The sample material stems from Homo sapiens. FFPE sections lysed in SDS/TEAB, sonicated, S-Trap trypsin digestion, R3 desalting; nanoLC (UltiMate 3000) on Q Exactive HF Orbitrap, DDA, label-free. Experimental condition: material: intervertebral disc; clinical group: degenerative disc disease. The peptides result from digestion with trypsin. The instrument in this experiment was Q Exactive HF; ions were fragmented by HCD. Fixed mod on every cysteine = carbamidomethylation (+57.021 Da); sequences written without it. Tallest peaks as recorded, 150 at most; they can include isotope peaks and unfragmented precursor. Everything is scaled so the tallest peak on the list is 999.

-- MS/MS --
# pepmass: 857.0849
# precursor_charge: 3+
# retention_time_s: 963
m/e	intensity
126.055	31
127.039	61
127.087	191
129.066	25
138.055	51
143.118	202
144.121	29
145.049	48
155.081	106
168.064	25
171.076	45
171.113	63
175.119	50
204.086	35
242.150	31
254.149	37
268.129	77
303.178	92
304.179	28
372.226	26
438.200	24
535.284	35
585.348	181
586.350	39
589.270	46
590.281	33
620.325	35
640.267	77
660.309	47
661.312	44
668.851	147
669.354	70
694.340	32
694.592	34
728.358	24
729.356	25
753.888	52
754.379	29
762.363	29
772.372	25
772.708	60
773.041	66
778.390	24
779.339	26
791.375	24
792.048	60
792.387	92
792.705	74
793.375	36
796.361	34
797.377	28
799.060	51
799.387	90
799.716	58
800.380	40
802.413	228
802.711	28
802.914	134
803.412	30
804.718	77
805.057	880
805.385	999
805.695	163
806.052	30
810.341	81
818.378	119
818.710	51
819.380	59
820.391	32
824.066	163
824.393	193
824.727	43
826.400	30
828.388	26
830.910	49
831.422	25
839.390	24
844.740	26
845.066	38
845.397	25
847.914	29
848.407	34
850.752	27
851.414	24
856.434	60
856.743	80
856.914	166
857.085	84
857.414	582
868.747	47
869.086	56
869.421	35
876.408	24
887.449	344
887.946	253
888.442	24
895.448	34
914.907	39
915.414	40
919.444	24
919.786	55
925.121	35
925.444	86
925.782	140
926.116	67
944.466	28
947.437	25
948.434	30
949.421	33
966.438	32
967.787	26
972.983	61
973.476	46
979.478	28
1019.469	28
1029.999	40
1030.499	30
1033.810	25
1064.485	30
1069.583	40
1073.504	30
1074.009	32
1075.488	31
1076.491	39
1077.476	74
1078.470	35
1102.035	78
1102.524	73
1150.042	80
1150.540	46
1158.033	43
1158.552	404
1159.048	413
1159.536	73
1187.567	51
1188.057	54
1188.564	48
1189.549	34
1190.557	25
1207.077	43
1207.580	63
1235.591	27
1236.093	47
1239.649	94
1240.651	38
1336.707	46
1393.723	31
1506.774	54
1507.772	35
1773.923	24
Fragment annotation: 175.119 -> y1; 254.149 -> b3; 268.129 -> int GPP[Oxidation]; 303.178 -> y3; 304.179 -> y3 M+1; 438.200 -> int P[Oxidation]GPP[Oxidation]G; 535.284 -> y11^2; 585.348 -> y6; 586.350 -> y6 M+1; 620.325 -> y13^2; 668.851 -> y14^2; 669.354 -> y14^2 M+1; 753.888 -> y16^2; 772.708 -> y25^3; 773.041 -> y25^3 M+1; 779.339 -> b9-NH3; 796.361 -> b9; 802.413 -> y17^2; 802.914 -> y17^2 M+1; 803.412 -> y17^2 M+2; 805.057 -> y26^3; 805.385 -> y26^3 M+1; 824.066 -> y27^3; 830.910 -> y18^2; 851.414 -> precursor-NH3^3; 857.085 -> precursor^3; 887.449 -> y19^2; 887.946 -> y19^2 M+1; 888.442 -> y19^2 M+2; 944.466 -> y20^2; 948.434 -> b11-H2O; 949.421 -> b11-NH3; 966.438 -> b11; 972.983 -> y21^2; 973.476 -> y21^2 M+1; 1029.999 -> y22^2; 1030.499 -> y22^2 M+1; 1069.583 -> y11; 1073.504 -> y23^2; 1074.009 -> y23^2 M+1; 1102.035 -> y24^2; 1150.042 -> y25-NH3^2; 1150.540 -> y25-NH3^2 M+1; 1158.552 -> y25^2; 1159.048 -> y25^2 M+1; 1189.549 -> b27-NH3^2; 1207.077 -> y26^2; 1207.580 -> y26^2 M+1; 1235.591 -> y27^2; 1236.093 -> y27^2 M+1; 1239.649 -> y13; 1240.651 -> y13 M+1; 1336.707 -> y14; 1393.723 -> y15; 1506.774 -> y16; 1507.772 -> y16 M+1; 1773.923 -> y19
Peptide call: VGPP[Oxidation]GSNGNP[Oxidation]GPP[Oxidation]GPP[Oxidation]GPSGKDGPKGAR
Confidence in the match: 0.75
Competing matches: none of these, 0.25
Neutral mass: 2568.233 Da